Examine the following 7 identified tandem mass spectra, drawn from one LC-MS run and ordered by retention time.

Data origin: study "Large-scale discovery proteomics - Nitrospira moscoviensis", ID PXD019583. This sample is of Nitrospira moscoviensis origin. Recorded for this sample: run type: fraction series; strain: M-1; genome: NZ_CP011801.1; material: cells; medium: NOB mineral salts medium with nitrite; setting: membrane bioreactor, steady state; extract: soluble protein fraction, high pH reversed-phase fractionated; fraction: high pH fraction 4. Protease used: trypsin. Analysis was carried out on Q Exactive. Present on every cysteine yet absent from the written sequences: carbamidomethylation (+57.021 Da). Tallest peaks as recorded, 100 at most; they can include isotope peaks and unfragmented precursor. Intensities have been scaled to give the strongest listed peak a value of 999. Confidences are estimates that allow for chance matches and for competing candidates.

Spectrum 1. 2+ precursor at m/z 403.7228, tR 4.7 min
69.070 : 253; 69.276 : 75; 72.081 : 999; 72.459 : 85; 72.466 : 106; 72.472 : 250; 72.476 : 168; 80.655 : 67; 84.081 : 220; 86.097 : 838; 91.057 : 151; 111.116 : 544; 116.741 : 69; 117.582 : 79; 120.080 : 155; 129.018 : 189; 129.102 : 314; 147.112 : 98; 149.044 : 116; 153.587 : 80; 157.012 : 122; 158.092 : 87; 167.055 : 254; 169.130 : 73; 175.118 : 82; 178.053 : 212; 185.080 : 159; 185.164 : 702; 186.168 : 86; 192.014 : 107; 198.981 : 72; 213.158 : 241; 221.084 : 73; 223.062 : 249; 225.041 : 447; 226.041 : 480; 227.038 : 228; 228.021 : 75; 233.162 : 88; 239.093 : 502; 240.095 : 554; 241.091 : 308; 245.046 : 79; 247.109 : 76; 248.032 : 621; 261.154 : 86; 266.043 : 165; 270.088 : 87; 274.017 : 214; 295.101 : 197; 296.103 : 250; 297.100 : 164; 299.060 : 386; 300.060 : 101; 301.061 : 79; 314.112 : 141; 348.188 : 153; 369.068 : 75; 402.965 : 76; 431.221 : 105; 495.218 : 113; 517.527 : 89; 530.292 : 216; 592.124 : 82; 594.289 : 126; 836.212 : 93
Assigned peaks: 147.11 -> y1; 261.15 -> y2; 348.19 -> y3; 495.22 -> y4; 594.29 -> y5; 213.16 -> b2; 129.10 -> y1-H2O; 431.22 -> y4-CH4SO; 530.29 -> y5-CH4SO; 185.16 -> a2; 72.08 -> V immonium; 84.08 -> K-NH3 immonium; 86.10 -> L/I immonium; 186.17 -> a2 13C
Best hit: VLVM[+15.9949]SNK (near certain, 99%)
Molecular formula: C34H63N9O11S; Theoretical neutral mass: 805.4368 Da; Precursor error: -7.1 ppm; Cleavages seen: 5 of 6; Source protein: Iron-sulfur cluster carrier protein (nubp, A0A0K2GGU8); Position in protein: 57-63; Precursor neutral mass: 805.431 Da; Residues the ladder does not order: V1-L2

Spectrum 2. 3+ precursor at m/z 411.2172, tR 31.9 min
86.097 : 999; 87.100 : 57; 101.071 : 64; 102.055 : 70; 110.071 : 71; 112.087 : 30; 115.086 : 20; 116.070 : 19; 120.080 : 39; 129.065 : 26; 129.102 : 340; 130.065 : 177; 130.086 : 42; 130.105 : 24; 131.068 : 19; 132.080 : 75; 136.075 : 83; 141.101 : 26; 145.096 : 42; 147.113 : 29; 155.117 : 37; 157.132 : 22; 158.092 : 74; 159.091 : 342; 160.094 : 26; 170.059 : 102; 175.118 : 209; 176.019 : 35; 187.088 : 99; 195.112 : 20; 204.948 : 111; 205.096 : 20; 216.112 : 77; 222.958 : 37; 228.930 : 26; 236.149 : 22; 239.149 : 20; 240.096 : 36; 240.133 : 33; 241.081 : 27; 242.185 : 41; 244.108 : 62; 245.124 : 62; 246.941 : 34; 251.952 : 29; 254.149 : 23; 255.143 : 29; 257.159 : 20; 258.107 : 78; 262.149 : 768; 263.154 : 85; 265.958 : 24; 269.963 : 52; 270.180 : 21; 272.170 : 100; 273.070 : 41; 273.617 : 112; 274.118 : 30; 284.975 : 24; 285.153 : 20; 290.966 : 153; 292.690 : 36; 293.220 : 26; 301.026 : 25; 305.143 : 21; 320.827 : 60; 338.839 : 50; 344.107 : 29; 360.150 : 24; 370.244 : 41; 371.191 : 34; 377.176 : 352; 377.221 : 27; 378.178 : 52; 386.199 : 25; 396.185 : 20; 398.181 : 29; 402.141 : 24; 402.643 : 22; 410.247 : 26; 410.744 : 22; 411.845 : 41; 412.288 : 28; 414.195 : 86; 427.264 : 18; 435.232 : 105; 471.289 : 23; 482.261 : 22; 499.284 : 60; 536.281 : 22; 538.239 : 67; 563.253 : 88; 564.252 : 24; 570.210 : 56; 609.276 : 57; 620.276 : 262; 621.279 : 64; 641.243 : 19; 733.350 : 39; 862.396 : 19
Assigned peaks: 175.12 -> y1; 262.15 -> y2; 377.18 -> y3; 563.25 -> y4; 620.28 -> y5; 862.40 -> y7; 242.19 -> b2; 370.24 -> b3; 499.28 -> b4; 158.09 -> y1-NH3; 245.12 -> y2-NH3; 360.15 -> y3-NH3; 273.62 -> y4-NH3 2+; 482.26 -> b4-NH3; 471.29 -> a4; 216.11 -> int GW-CO; 240.10 -> int QE-H2O; 244.11 -> int GW; 257.16 -> int KQ; 258.11 -> int QE; 371.19 -> int QEL; 386.20 -> int KQE; 86.10 -> L/I immonium; 101.07 -> Q immonium; 102.06 -> E immonium; 112.09 -> R-NH3 immonium; 159.09 -> W immonium; 87.10 -> L/I immonium 13C; 160.09 -> W immonium 13C; 263.15 -> y2 13C; 274.12 -> y4-NH3 2+ 13C; 378.18 -> y3 13C; 564.25 -> y4 13C; 621.28 -> y5 13C
Best hit: IKQELGWDSR (near certain, 99%)
Molecular formula: C54H86N16O17; Theoretical neutral mass: 1230.6357 Da; Precursor error: -4.8 ppm; Cleavages seen: 8 of 9; Source protein: Putative UDP-glucose 4-epimerase (NITMOv2_4165, A0A0K2GHX0); Position in protein: 279-288; Precursor neutral mass: 1230.630 Da; Residues the ladder does not order: I1-K2

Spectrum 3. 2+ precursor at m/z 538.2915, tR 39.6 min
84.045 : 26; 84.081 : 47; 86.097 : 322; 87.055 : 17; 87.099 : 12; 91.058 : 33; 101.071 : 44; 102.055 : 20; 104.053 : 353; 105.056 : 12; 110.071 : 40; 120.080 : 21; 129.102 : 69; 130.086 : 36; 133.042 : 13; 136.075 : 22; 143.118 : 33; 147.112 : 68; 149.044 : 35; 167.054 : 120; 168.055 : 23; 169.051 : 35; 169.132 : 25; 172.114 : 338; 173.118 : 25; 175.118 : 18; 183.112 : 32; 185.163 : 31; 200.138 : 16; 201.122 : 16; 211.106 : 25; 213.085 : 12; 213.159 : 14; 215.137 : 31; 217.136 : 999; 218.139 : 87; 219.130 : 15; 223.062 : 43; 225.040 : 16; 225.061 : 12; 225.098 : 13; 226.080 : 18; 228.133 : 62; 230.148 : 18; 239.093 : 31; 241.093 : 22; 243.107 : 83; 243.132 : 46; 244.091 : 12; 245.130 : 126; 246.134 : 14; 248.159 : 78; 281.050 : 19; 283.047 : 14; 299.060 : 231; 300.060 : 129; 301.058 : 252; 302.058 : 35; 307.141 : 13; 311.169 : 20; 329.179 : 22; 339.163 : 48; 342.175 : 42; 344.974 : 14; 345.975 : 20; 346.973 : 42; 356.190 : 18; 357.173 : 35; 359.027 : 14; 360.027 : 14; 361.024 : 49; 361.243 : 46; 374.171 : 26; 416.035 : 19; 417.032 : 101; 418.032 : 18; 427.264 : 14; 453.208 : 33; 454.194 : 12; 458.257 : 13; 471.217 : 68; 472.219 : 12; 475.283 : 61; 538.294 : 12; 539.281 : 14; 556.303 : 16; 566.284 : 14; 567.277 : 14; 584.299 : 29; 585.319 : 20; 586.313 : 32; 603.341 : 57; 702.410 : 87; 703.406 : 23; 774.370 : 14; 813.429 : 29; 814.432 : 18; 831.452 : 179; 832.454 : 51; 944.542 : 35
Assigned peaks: 147.11 -> y1; 248.16 -> y2; 361.24 -> y3; 475.28 -> y4; 603.34 -> y5; 702.41 -> y6; 831.45 -> y7; 944.54 -> y8; 245.13 -> b2; 374.17 -> b3; 129.10 -> y1-H2O; 130.09 -> y1-NH3; 230.15 -> y2-H2O; 458.26 -> y4-NH3; 586.31 -> y5-NH3; 217.14 -> a2; 538.29 -> p 2+; 200.14 -> int VQ-CO; 215.14 -> int IT; 228.13 -> int VQ; 243.11 -> int QN; 243.13 -> int IE; 311.17 -> int NIT-H2O; 329.18 -> int NIT; 339.16 -> int EVQ-H2O; 342.18 -> int VQN; 356.19 -> int QNI; 357.17 -> int EVQ; 471.22 -> int EVQN; 84.05 -> E-H2O immonium; 84.08 -> K-NH3 immonium; 86.10 -> L/I immonium; 87.06 -> N immonium; 101.07 -> Q immonium; 102.06 -> E immonium; 104.05 -> M immonium; 87.10 -> L/I immonium 13C; 105.06 -> M immonium 13C; 218.14 -> a2 13C; 246.13 -> b2 13C; 472.22 -> int EVQN 13C; 832.45 -> y7 13C
Best hit: MIEVQNITK (near certain, 99%)
Molecular formula: C46H82N12O15S; Theoretical neutral mass: 1074.5743 Da; Precursor error: -5.5 ppm; Cleavages seen: 8 of 8; Source protein: ABC-type transport system, ATPase component (NITMOv2_1175, A0A0K2G9F7); Position in protein: 1-9; Precursor neutral mass: 1074.568 Da; Residues the ladder does not order: none

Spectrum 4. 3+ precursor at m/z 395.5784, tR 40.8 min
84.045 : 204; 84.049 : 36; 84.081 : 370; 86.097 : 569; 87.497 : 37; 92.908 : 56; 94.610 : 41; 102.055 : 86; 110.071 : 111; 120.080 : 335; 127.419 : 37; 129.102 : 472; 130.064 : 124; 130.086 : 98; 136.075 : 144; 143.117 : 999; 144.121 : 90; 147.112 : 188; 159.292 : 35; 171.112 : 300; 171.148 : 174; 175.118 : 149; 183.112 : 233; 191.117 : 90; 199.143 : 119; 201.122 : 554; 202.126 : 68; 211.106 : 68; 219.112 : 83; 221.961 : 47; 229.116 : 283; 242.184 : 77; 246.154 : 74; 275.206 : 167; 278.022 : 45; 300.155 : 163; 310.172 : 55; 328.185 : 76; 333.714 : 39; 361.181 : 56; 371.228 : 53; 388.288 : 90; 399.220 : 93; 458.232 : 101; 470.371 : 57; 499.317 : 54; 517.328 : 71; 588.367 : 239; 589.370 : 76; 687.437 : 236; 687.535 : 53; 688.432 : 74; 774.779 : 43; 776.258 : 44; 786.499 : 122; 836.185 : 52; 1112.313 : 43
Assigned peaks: 147.11 -> y1; 275.21 -> y2; 388.29 -> y3; 517.33 -> y4; 588.37 -> y5; 687.44 -> y6; 786.50 -> y7; 171.11 -> b2; 300.16 -> b3; 399.22 -> b4; 129.10 -> y1-H2O; 130.09 -> y1-NH3; 499.32 -> y4-H2O; 143.12 -> a2; 371.23 -> a4; 171.15 -> int VV-CO; 199.14 -> int VV; 201.12 -> int VE-CO; 211.11 -> int VE-H2O; 229.12 -> int VE; 242.18 -> int LK; 310.17 -> int VEV-H2O; 328.19 -> int VEV; 84.05 -> E-H2O immonium; 84.08 -> K-NH3 immonium; 86.10 -> L/I immonium; 102.06 -> E immonium; 144.12 -> a2 13C; 202.13 -> int VE-CO 13C; 589.37 -> y5 13C
Best hit: AVEVVVAELKK (near certain, 99%)
Molecular formula: C54H97N13O16; Theoretical neutral mass: 1183.7176 Da; Precursor error: -3.6 ppm; Cleavages seen: 9 of 10; Source protein: Chaperonin GroEL (groEL, A0A0K2G9S5); Position in protein: 122-132; Precursor neutral mass: 1183.713 Da; Residues the ladder does not order: A1-V2

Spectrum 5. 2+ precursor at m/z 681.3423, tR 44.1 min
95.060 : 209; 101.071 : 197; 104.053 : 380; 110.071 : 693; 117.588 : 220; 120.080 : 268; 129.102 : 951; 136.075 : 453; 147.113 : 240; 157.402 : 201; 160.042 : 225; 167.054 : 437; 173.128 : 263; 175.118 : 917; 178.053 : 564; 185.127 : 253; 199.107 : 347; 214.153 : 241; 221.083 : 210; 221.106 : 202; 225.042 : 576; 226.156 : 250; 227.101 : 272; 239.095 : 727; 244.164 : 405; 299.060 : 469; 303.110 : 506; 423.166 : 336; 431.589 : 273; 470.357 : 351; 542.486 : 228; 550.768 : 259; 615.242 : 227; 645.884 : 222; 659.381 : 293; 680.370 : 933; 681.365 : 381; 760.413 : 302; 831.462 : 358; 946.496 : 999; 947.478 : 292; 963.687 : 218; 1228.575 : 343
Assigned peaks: 175.12 -> y1; 659.38 -> y6; 831.46 -> y8; 946.50 -> y9; 303.11 -> b3; 101.07 -> Q immonium; 104.05 -> M immonium
Best hit: MNGIDATTQIAAR (very likely, 90%)
Molecular formula: C55H96N18O20S; Theoretical neutral mass: 1360.6769 Da; Precursor error: -5.0 ppm; Cleavages seen: 5 of 12; Source protein: Nitrogen regulation protein B (NITMOv2_3261, A0A0K2GFC7); Position in protein: 486-498; Precursor neutral mass: 1360.670 Da; Residues the ladder does not order: M1-G3, A6-T7, T8-A12

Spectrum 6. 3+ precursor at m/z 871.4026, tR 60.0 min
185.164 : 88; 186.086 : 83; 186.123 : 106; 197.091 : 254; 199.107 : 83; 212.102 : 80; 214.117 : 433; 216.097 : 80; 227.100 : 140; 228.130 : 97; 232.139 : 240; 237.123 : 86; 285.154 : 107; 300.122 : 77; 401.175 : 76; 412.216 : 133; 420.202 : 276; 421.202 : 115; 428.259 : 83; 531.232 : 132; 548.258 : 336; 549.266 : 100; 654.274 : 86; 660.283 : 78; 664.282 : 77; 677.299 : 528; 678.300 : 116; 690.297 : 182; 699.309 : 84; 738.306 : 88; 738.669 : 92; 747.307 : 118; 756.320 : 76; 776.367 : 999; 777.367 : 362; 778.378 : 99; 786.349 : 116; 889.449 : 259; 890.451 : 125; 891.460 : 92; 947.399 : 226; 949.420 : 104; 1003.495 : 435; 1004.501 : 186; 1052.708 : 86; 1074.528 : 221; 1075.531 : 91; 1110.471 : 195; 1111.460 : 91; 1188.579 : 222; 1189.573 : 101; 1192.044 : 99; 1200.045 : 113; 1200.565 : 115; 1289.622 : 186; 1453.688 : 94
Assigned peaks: 232.14 -> y2; 420.20 -> y4; 548.26 -> y5; 677.30 -> y6; 776.37 -> y7; 889.45 -> y8; 1003.50 -> y9; 1074.53 -> y10; 1188.58 -> y11; 1289.62 -> y12; 1200.05 -> y21 2+; 214.12 -> b2; 531.23 -> y5-NH3; 197.09 -> b2-NH3; 186.12 -> a2; 186.09 -> int NA; 199.11 -> int PE-CO; 212.10 -> int NP; 216.10 -> int TN; 227.10 -> int PE; 401.18 -> int TNAN; 412.22 -> int PEGK; 421.20 -> y4 13C; 549.27 -> y5 13C; 678.30 -> y6 13C; 777.37 -> y7 13C; 890.45 -> y8 13C; 891.46 -> y8 13C2; 1004.50 -> y9 13C; 1075.53 -> y10 13C; 1189.57 -> y11 13C
Best hit: VNPEGKYDQEYTNANIVEQGMGR (near certain, 99%)
Molecular formula: C110H170N32O40S; Theoretical neutral mass: 2611.1973 Da; Precursor error: -4.3 ppm; Cleavages seen: 11 of 22; Source protein: Putative monohem cytochrome c (NITMOv2_3641, A0A0K2GGE8); Position in protein: 200-222; Precursor neutral mass: 2611.186 Da; Residues the ladder does not order: V1-N2, P3-Y11, G20-M21, G22-R23

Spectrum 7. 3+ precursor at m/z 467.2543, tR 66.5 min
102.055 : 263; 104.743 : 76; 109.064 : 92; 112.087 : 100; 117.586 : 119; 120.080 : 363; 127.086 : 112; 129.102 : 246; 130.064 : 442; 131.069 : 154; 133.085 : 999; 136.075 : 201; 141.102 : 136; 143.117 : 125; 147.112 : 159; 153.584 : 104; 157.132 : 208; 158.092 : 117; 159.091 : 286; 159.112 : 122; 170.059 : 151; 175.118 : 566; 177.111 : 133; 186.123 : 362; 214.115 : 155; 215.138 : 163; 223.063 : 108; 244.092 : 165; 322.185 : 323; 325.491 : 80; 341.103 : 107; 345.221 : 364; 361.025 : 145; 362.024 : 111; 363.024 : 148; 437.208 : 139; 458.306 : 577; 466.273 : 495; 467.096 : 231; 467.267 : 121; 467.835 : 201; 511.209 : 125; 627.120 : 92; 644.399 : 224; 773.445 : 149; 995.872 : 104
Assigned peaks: 175.12 -> y1; 345.22 -> y3; 458.31 -> y4; 644.40 -> y6; 773.45 -> y7; 214.12 -> b2; 158.09 -> y1-NH3; 511.21 -> b6-NH3; 186.12 -> a2; 244.09 -> int GEG; 102.06 -> E immonium; 112.09 -> R-NH3 immonium
Best hit: NVGEGAVESVLAVR (very likely, 90%)
Molecular formula: C59H102N18O21; Theoretical neutral mass: 1398.7467 Da; Precursor error: -4.0 ppm; Cleavages seen: 6 of 13; Source protein: DNA polymerase III subunit alpha (dnaE, A0A0K2GC83); Position in protein: 833-846; Precursor neutral mass: 1398.741 Da; Residues the ladder does not order: N1-V2, G3-V7, S9-V10, A12-V13